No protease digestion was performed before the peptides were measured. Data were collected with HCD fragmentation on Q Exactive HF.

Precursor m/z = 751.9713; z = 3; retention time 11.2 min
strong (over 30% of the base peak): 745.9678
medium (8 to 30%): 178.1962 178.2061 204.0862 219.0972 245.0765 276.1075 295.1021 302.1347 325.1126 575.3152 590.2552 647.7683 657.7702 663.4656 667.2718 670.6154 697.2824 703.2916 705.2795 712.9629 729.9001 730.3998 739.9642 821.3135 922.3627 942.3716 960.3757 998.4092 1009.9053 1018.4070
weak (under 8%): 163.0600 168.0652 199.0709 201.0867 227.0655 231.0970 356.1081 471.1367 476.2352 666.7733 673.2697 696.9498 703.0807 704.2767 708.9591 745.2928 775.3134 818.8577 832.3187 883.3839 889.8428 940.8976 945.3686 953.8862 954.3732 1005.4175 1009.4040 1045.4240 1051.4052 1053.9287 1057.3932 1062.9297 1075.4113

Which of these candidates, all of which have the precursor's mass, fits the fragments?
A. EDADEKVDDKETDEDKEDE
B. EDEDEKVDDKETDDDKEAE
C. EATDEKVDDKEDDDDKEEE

B, sequence EDEDEKVDDKETDDDKEAE.

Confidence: 99%
Identified fragments: {"y2-H2O": 201.0867, "y2": 219.0972, "b2-H2O": 227.0655, "int. ET": 231.0970, "b2": 245.0765, "b3-H2O": 356.1081, "b4-H2O": 471.1367, "y4": 476.2352, "y10++": 590.2552, "y11++": 647.7683, "b11-H2O++": 657.7702, "b11++": 666.7733, "y17+++": 670.6154, "y12++": 705.2795, "y18+++": 708.9591, "prec-H2O+++": 745.9678, "y14++": 818.8577, "y7": 821.3135, "b14++": 832.3187, "y15++": 883.3839, "b15++": 889.8428, "y8": 922.3627, "y16++": 940.8976, "b8-H2O": 942.3716, "b16-NH3++": 945.3686, "b16++": 953.8862, "b8": 960.3757, "y17++": 1005.4175, "b17-H2O++": 1009.4040, "b17-H2O++ isotope": 1009.9053, "b17++": 1018.4070, "y9": 1051.4052, "b18++": 1053.9287, "b9-H2O": 1057.3932, "y18++": 1062.9297, "b9": 1075.4113}